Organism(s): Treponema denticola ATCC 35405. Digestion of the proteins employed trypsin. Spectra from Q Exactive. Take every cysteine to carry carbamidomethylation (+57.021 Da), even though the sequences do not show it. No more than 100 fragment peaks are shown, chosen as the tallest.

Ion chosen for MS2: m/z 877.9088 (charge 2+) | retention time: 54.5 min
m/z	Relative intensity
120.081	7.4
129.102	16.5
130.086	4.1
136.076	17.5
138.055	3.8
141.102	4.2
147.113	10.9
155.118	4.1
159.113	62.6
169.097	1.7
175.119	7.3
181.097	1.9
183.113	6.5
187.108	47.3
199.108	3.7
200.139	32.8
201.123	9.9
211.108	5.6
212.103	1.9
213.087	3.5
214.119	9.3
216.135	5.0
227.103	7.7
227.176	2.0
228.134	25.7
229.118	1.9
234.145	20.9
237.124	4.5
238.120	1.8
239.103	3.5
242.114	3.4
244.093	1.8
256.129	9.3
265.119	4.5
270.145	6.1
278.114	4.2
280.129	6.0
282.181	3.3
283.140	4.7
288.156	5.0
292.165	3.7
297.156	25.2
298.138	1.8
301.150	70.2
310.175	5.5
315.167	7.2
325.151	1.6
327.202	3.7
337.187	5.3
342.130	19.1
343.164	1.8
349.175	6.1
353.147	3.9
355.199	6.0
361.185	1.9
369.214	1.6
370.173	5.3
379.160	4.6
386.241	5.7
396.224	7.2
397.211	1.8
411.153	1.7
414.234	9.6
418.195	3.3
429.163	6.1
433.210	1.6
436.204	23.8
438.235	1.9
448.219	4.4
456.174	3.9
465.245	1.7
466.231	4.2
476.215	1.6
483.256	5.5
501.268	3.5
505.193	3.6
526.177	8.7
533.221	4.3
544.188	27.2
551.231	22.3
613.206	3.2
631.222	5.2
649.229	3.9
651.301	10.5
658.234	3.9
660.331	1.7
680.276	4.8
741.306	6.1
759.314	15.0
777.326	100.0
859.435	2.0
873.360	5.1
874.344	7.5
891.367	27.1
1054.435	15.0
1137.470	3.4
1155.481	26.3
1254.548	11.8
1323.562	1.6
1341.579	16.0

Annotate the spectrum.
- 129.102: y1-H2O
- 130.086: y1-NH3
- 136.076: Imm-Y
- 147.113: y1
- 159.113: a2
- 169.097: b2-H2O
- 183.113: int. LS-H2O
- 187.108: b2
- 199.108: int. PE-CO
- 200.139: int. NL-CO
- 201.123: int. LS
- 212.103: int. NP
- 214.119: int. VN
- 216.135: y2-H2O
- 227.103: int. PE
- 228.134: int. NL
- 234.145: y2
- 237.124: int. TY-CO
- 265.119: int. TY
- 270.145: int. SVT-H2O
- 278.114: int. YN
- 283.140: b3-H2O
- 288.156: int. SVT
- 297.156: int. NLS-H2O
- 301.150: b3
- 315.167: int. NLS
- 327.202: int. VNL
- 342.130: int. PED
- 349.175: y3
- 379.160: int. TYN
- 386.241: a4
- 396.224: b4-H2O
- 397.211: b4-NH3
- 414.234: b4
- 418.195: y4-H2O
- 429.163: int. PEDS
- 436.204: y4
- 456.174: int. NPED
- 476.215: int. TYNP
- 483.256: b5-H2O
- 501.268: b5
- 533.221: y5-H2O
- 544.188: int. PEDSD
- 551.231: y5
- 631.222: int. PEDSDS
- 680.276: y6
- 759.314: y7-H2O
- 777.326: y7
- 873.360: y8-H2O
- 874.344: y8-NH3
- 891.367: y8
- 1054.435: y9
- 1137.470: y10-H2O
- 1155.481: y10
- 1254.548: y11
- 1323.562: y12-H2O
- 1341.579: y12

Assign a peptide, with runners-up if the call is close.
#1 SVNLSVTYNPEDSDSK (confident)

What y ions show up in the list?
y1, y2, y3, y4, y5, y6, y7, y8, y9, y10, y11 and y12.